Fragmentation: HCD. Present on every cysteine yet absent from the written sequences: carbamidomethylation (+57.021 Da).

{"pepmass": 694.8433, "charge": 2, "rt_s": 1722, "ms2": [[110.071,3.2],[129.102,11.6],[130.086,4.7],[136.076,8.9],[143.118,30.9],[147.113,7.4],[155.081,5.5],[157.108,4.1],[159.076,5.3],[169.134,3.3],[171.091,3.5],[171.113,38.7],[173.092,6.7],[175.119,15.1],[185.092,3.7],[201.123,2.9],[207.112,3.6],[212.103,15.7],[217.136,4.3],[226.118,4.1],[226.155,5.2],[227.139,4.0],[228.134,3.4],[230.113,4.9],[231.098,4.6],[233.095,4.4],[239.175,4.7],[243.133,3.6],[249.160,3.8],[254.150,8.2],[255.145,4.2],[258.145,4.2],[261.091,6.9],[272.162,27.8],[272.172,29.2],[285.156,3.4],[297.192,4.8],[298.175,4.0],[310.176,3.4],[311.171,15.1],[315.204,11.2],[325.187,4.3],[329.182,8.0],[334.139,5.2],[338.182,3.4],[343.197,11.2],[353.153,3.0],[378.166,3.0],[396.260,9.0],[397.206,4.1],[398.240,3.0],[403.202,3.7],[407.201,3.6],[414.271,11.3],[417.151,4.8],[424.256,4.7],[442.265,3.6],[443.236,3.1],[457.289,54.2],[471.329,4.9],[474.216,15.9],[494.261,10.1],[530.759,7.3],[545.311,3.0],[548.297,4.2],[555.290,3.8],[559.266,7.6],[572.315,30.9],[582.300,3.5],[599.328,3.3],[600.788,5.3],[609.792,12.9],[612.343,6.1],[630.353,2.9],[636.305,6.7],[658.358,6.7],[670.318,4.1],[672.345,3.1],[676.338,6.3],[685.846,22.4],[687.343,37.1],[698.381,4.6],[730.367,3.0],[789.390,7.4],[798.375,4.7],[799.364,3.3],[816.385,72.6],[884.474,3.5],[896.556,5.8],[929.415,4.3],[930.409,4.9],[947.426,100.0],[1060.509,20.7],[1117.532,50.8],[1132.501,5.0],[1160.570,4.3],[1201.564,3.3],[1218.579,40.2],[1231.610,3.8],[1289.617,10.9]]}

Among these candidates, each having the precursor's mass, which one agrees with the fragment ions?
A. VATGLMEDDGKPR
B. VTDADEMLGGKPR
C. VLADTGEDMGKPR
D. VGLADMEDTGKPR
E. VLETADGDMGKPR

A, which is VATGLMEDDGKPR. b and y ion matches: 18 for A, 7 for B, 6 for C, 6 for D and 6 for E.

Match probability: 0.99
Fragment matches: y(1) 175.119; y(2) 272.172; y(4) 457.289; y(5) 572.315; y(6) 687.343; y(7) 816.385; y(8) 947.426; y(8)++ 474.216; y(9) 1060.509; y(9)++ 530.759; y(11) 1218.579; y(11)++ 609.792; y(12) 1289.617; b(2) 171.113; b(3) 272.162; b(4) 329.182; b(5) 442.265; b(11)++ 559.266; y(1)-H2O 157.108; y(2)-NH3 255.145; y(6)-NH3 670.318; y(7)-H2O 798.375; y(8)-H2O 929.415; y(11)-NH3 1201.564; y(11)-H2O++ 600.788; y(12)-H2O++ 636.305; b(3)-H2O 254.150; b(4)-H2O 311.171; b(5)-H2O 424.256; b(8)-H2O 799.364; a(2) 143.118; a(5) 414.271; precursor-H2O++ 685.846; AT-H2O internal 155.081; TG internal 159.076; AT internal 173.092; ATG-H2O internal 212.103; KP internal 226.155; ATG internal 230.113; ME-CO internal 233.095; ME internal 261.091; ATGL internal 343.197; TGLM internal 403.202